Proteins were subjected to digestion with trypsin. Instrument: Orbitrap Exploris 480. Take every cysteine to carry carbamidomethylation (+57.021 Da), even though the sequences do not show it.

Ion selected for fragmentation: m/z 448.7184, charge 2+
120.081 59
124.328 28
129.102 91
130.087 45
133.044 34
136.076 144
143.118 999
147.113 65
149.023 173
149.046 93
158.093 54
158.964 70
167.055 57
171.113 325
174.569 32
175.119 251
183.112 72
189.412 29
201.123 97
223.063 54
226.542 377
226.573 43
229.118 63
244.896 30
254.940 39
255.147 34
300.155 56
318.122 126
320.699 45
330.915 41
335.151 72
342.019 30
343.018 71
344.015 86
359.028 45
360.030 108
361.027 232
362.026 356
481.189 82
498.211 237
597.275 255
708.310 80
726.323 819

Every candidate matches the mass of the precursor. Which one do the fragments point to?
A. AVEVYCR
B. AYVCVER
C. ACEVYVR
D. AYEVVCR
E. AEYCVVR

Candidate A: AVEVYCR. Series b and y, matched ions: 7 for A, 1 for B, 1 for C, 2 for D and 1 for E.

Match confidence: very high, 99%
Matched peaks: 175.119 y1; 335.151 y2; 498.211 y3; 597.275 y4; 726.323 y5; 171.113 b2; 300.155 b3; 158.093 y1-NH3; 318.122 y2-NH3; 481.189 y3-NH3; 708.310 y5-H2O; 143.118 a2; 201.123 int VE-CO; 229.118 int VE; 133.044 immonium C(cam); 136.076 immonium Y